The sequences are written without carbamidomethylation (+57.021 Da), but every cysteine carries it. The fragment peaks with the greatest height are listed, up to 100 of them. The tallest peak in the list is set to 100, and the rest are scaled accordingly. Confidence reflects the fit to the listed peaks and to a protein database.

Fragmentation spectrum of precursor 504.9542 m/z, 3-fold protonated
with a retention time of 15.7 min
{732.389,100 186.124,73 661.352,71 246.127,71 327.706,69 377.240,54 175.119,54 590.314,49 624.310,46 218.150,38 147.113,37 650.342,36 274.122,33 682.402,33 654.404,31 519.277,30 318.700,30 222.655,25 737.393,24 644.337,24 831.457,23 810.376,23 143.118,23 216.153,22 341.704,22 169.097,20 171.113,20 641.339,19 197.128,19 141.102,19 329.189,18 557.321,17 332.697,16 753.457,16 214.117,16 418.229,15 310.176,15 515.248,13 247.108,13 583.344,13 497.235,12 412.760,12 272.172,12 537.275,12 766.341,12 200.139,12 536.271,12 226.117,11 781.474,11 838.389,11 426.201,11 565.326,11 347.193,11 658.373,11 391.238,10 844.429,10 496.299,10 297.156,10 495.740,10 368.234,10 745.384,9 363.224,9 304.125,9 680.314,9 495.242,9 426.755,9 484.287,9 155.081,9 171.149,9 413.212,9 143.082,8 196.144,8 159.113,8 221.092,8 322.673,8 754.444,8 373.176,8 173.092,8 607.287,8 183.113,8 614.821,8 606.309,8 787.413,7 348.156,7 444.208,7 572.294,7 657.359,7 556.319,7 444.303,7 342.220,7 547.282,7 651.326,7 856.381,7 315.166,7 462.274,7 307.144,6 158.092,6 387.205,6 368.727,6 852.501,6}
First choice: GRKPGSVVAAATAEAK
How sure: secure
Precursor error: -0.8 ppm
Share of listed intensity explained: 32%
Measured neutral mass: 1511.841 Da
Residues the ladder does not order: G1-K3, P4-G5, S6-V7
What each peak is: 147.113 is y1, 200.139 is y2-H2O, 214.117 is int. AAA, 218.150 is y2, 315.166 is int. AAAT, 332.697 is b7-H2O++, 341.704 is b7++, 342.220 is b3, 347.193 is y3, 391.238 is b8++, 418.229 is y4, 426.755 is b9++, 462.274 is b10++, 496.299 is b5, 519.277 is y5, 565.326 is b6-H2O, 590.314 is y6, 654.404 is a7, 661.352 is y7, 682.402 is b7, 732.389 is y8, 781.474 is b8, 831.457 is y9, 852.501 is b9

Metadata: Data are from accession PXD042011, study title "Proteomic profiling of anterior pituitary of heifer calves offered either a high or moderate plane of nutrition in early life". Derived from Bos taurus. Proteins were proteolysed with trypsin. How were the spectra acquired? On Q Exactive HF, using HCD.